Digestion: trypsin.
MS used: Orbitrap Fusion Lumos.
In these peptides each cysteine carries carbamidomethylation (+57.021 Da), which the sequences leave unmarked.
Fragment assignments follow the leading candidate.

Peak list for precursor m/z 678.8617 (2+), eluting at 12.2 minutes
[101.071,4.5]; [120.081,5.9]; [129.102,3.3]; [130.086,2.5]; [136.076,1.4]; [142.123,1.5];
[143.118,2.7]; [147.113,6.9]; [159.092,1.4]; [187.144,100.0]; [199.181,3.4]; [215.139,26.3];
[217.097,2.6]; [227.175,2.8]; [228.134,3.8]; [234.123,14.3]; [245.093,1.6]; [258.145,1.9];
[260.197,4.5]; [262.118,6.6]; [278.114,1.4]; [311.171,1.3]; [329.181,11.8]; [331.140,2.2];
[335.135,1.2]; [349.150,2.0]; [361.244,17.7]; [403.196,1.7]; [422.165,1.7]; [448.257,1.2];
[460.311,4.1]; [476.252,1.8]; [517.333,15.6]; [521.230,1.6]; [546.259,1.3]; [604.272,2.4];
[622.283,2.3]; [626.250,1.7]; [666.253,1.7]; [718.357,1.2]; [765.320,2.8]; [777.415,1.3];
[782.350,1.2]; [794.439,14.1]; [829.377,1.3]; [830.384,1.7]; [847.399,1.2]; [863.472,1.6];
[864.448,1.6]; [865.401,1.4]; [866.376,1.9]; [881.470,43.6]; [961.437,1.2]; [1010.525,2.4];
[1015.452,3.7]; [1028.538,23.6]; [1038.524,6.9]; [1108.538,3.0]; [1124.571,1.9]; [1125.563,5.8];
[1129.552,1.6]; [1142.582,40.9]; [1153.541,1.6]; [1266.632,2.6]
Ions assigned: 147.113 -> y1 +K, 260.197 -> y2 +L, 361.244 -> y3 +T, 460.311 -> y4 +V, 517.333 -> y5 +G, 794.439 -> y7 +NY, 881.470 -> y8 +S, 1028.538 -> y9 +F, 1142.582 -> y10 +N, 215.139 -> b2 +TL, 329.181 -> b3 +N, 476.252 -> b4 +F, 129.102 -> y1-H2O, 130.086 -> y1-NH3, 777.415 -> y7-NH3, 864.448 -> y8-NH3, 1010.525 -> y9-H2O, 1124.571 -> y10-H2O, 1125.563 -> y10-NH3, 311.171 -> b3-H2O, 546.259 -> b5-NH3, 187.144 -> a2, 448.257 -> a4, 228.134 -> LN internal, 234.123 -> NF-CO internal, 258.145 -> GVT internal, 262.118 -> NF internal, 278.114 -> NY internal, 331.140 -> NFS-H2O internal, 335.135 -> NYG internal, 349.150 -> NFS internal, 422.165 -> SNYG internal, 120.081 -> Imm-F, 136.076 -> Imm-Y
Best candidate: TLNFSNYGVTLK, probability 99%
PTMs: none
Molecular formula: C62H97N15O19
Mass error: +0.2 ppm
Cleavages seen: 9 of 11
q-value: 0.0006